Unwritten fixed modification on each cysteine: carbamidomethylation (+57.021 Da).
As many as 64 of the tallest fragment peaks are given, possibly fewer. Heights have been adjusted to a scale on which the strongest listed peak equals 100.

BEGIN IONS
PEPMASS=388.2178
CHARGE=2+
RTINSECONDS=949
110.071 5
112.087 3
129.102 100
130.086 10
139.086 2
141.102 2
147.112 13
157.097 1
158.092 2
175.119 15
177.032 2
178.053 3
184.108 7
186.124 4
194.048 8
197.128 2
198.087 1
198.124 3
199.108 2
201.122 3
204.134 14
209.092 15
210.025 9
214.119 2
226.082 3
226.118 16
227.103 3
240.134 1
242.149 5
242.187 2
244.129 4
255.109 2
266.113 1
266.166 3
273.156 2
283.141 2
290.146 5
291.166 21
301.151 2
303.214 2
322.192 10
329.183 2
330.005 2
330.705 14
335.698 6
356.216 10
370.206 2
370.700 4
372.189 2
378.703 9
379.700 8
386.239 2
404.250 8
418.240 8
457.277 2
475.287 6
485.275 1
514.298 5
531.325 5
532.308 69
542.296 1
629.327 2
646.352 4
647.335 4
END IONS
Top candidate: DKGALSGK
Probability: 99%
PTMs: none | Monoisotopic mass: 774.4236 Da | Precursor mass error: -3.2 ppm | Explained intensity: 66% | Bond coverage: 7 of 7 | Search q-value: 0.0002 | Measured neutral mass: 774.421 Da | Specificity: one end was not made by the enzyme | Residues whose order the peaks leave open: none
What each peak is: 129.102: y1-H2O+, 532.308: y6+, 291.166: y3+, 226.118: b2-H2O+, 204.134: y2+, 330.705: y7++, 147.112: y1+, 322.192: y7-NH3++, 130.086: y1-NH3+, 404.250: y4+, 475.287: y5+, 242.149: int(GAL), 514.298: y6-H2O+, 244.129: b2+, 186.124: y2-H2O+, 227.103: b2-NH3+, 201.122: int(LS), 329.183: int(GALS), 283.141: b3-H2O+, 273.156: a3+, 457.277: y5-H2O+, 372.189: b4+, 629.327: b7+, 301.151: b3+, 386.239: y4-H2O+, 485.275: b5+

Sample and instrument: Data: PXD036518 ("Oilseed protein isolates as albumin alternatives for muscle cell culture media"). Alkaline extraction (pH 12.5), acid precipitation (pH 4.5), resolubilization at pH 7.2, 3 kDa ultrafiltration; DTT/IAA, S-trap trypsin digestion; nanoLC C18 100-min gradient, Orbitrap Exploris 480 DDA. Experimental condition: organism: Brassica napus; material: rapeseed protein isolate; extract: alkaline extraction, acid precipitation, soluble at pH 7.2, ultrafiltration 3 kDa. Enzyme used for proteolysis: trypsin. Mass spectrometer: Orbitrap Exploris 480. Fragmentation method: HCD.